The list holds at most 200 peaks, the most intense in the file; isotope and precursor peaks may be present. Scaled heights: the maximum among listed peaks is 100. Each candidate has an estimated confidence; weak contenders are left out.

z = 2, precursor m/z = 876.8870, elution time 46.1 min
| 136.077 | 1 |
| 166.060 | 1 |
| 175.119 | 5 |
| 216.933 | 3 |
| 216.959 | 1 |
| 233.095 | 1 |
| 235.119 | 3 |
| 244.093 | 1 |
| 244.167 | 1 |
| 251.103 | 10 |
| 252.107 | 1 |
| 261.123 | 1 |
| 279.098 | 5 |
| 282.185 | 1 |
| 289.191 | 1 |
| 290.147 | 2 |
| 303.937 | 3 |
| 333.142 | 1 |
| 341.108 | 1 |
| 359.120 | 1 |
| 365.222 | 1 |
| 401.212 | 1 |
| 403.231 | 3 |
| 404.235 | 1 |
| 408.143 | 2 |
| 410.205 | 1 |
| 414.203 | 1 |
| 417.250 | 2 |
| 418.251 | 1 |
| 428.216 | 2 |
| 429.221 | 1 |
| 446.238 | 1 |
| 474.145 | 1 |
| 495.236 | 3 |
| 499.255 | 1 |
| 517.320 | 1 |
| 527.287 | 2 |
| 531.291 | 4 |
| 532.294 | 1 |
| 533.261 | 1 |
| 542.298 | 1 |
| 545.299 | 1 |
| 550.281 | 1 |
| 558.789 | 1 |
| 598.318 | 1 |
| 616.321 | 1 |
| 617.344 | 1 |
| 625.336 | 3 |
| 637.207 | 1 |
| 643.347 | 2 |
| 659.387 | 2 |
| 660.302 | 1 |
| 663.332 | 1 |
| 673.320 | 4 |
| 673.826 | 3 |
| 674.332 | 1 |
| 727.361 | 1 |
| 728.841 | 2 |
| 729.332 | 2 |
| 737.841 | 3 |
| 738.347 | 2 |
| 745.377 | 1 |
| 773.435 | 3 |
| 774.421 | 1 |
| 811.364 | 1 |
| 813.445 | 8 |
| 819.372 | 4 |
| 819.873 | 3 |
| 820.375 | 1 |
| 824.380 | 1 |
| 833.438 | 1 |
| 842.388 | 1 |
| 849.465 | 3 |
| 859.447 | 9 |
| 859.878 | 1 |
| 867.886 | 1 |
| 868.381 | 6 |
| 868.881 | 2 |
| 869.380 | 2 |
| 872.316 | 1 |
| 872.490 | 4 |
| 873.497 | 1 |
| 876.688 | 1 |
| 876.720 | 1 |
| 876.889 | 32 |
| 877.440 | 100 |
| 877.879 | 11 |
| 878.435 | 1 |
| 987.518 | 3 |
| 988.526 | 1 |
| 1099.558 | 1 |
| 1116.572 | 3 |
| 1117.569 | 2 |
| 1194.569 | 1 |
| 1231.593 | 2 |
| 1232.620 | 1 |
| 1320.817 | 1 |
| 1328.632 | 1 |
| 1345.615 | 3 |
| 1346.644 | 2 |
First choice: DYENDEDVNKQLDR
Assignment confidence: 99%
PTMs: none; Chemical formula: C71H109N21O31; Cleavages seen: 13 of 13; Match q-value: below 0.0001; Protein: Trafficking protein particle complex subunit 3 (Trappc3, O55013); Residues: 33-46; Order taken from the database: none
Annotation: 876.889 -> precursor^2+, 251.103 -> a(2), 868.381 -> precursor-NH3^2+, 279.098 -> b(2), 175.119 -> y(1), 673.320 -> y(11)^2+, 819.372 -> y(13)^2+, 531.291 -> y(4), 872.490 -> y(7), 987.518 -> y(8), 737.841 -> y(12)^2+, 403.231 -> y(3), 819.873 -> y(13)^2+ isotope, 1345.615 -> y(11), 773.435 -> y(6), 1116.572 -> y(9), 673.826 -> y(11)^2+ isotope, 868.881 -> precursor-NH3^2+ isotope, 738.347 -> y(12)^2+ isotope, 1231.593 -> y(10), 869.380 -> precursor-NH3^2+ 2nd isotope, 659.387 -> y(5), 408.143 -> b(3), 290.147 -> y(2), 728.841 -> y(12)-H2O^2+, 1117.569 -> y(9) isotope, 729.332 -> y(12)-NH3^2+, 988.526 -> y(8) isotope, 637.207 -> b(5), 867.886 -> precursor-H2O^2+, 244.093 -> internal EN, 820.375 -> y(13)^2+ 2nd isotope, 558.789 -> y(9)^2+, 1328.632 -> y(11)-NH3, 873.497 -> y(7) isotope, 341.108 -> internal END-H2O, 359.120 -> internal END, 674.332 -> y(11)^2+ 2nd isotope, 532.294 -> y(4) isotope, 1099.558 -> y(9)-NH3, 404.235 -> y(3) isotope, 474.145 -> internal NDED, 252.107 -> a(2) isotope, 550.281 -> y(9)-NH3^2+, 136.077 -> imm(Y)

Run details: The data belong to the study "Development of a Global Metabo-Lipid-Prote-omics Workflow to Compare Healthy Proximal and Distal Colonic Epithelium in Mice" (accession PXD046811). This one is from Mus musculus. Sample details: genotype: wild type; health: healthy. The proteins underwent trypsin digestion. Run on Q Exactive HF-X, fragmented with HCD.